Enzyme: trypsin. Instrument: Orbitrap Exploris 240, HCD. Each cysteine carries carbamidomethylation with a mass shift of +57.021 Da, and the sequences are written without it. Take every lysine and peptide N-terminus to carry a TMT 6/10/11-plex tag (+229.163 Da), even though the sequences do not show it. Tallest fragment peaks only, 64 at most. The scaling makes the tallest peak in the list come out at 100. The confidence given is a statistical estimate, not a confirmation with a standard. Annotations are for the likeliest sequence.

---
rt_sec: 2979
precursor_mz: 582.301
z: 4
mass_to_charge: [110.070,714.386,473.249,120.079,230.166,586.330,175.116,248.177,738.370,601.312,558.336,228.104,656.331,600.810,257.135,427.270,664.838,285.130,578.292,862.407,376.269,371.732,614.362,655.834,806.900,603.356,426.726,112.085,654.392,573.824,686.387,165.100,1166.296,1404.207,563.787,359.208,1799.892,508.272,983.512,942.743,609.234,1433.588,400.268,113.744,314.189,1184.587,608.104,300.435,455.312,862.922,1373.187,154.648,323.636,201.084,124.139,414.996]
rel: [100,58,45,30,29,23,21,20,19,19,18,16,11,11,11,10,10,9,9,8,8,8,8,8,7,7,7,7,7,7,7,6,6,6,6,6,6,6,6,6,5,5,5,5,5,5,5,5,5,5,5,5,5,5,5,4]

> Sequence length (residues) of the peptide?
17 residues long.

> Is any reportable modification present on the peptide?
No, none.

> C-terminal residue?
Residue: arginine (R).

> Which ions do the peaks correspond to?
110.070 imm. H, 112.085 imm. R-NH3, 120.079 imm. F, 175.116 y1, 201.084 int(AE), 230.166 intact tag, 257.135 int(HF-CO), 285.130 int(HF), 314.189 y2-NH3, 359.208 b1, 371.732 y6 2+, 427.270 y3-NH3, 473.249 b2, 558.336 a3, 563.787 b7 2+, 586.330 b3, 600.810 y10 2+, 654.392 y5-NH3, 655.834 y11-H2O 2+, 656.331 y11-NH3 2+, 664.838 y11 2+, 686.387 a4, 714.386 b4, 738.370 y12 2+, 806.900 y13 2+, 862.407 y14-NH3 2+, 983.512 y8-NH3

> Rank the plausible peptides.
ENIQHFQAEEEANLLRR 99%

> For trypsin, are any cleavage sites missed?
Count: 1. Location: after R16.